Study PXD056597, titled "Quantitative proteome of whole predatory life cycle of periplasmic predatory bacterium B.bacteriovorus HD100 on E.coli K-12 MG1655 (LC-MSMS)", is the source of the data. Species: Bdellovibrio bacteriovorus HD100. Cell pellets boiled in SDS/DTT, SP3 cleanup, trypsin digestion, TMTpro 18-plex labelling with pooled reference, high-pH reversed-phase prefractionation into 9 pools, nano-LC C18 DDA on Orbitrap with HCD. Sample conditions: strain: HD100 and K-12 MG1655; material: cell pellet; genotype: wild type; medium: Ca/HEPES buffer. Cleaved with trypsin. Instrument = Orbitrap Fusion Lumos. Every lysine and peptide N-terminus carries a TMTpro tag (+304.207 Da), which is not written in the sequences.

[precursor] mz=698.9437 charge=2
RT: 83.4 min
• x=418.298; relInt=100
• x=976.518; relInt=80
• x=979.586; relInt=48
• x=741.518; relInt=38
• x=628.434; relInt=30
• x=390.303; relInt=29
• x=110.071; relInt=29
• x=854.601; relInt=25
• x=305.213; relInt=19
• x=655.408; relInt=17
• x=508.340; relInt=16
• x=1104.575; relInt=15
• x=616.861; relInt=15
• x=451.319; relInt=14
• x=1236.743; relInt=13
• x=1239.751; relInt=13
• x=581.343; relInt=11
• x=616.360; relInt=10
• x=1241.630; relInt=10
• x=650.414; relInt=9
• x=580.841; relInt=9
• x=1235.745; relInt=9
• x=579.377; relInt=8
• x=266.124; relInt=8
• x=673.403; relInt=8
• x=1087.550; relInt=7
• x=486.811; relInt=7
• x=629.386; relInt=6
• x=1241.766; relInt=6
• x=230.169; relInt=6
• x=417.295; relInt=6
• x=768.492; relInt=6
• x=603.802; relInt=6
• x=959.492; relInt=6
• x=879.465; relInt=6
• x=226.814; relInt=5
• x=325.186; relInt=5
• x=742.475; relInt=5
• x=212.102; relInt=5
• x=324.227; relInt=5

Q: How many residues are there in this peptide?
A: Its length is 7 residues.

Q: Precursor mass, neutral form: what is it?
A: 1395.873 Da, from (m/z − 1.00728) × 2.

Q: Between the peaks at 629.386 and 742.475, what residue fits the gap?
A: With a residue mass of 113.084, leucine or isoleucine (L/I) matches the gap of 113.089.

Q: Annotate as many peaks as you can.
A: y1 = 451.319 | y2 = 508.340 | y3 = 655.408 | y4 = 768.492 | y6 = 979.586 | b1 = 418.298 | b3 = 629.386 | b4 = 742.475 | a1 = 390.303 | int PNI = 325.186 | tag ion = 305.213

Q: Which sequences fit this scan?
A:
* LPNIFGK	0.98
Another precursor seems to contribute: IPLLIHQPSYNLLNR [z=3] - b3 = 628.434 | b4 = 741.518 | b5 = 854.601 | y7 = 879.465 | y8 = 976.518 | y9 = 1104.575 | y10 = 1241.630